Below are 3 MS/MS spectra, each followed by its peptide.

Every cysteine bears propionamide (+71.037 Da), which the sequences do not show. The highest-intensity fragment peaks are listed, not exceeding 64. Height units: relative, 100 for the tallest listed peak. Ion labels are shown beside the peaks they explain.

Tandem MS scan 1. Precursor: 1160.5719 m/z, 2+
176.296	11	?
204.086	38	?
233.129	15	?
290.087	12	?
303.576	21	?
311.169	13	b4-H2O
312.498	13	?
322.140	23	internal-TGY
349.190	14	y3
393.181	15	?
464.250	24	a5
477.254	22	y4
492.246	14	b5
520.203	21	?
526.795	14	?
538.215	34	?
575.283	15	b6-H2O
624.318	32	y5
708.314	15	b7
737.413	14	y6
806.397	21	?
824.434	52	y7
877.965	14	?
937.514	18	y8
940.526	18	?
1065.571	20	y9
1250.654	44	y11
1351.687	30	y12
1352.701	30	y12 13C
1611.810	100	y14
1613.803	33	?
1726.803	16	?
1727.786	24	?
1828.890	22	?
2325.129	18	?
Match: AVTGYTDPYTGQQISLFQAMK at M+1 0.90
PTMs: none
Share of listed intensity explained: 57%

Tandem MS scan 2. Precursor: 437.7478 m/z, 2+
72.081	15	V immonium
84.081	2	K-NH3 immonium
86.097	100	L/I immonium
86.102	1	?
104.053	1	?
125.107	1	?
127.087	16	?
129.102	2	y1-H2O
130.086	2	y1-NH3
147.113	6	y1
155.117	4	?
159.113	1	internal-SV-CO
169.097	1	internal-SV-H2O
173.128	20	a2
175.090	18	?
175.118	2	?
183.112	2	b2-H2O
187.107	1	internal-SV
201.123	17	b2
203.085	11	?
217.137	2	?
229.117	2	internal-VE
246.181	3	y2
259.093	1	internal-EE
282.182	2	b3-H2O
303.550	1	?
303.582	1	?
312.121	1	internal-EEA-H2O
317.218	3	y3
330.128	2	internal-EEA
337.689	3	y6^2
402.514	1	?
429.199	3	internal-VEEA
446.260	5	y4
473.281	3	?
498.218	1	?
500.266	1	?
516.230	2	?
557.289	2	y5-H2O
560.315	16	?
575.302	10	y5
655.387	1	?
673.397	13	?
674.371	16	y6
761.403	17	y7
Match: LSVEEAVK 0.99
PTMs: none
Error: +0.3 ppm
Share of listed intensity explained: 71%
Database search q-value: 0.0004

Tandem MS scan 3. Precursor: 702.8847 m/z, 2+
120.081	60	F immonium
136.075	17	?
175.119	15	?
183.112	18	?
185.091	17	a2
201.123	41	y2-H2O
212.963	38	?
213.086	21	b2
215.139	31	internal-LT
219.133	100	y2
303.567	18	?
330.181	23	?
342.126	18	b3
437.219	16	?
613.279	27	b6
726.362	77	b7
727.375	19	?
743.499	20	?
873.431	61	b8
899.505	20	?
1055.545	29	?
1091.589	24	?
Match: DPETGLLFLSLTV 0.99
PTMs: none
Error: +0.0 ppm
Share of listed intensity explained: 64%
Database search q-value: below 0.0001

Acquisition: The sample was obtained from Bos taurus. Sample details: strain: German Holstein; material: kidney cortex and medulla; medium: total mixed ration, 15% crude protein. Protein digestion was performed with trypsin. For these measurements the instrument was Q Exactive HF.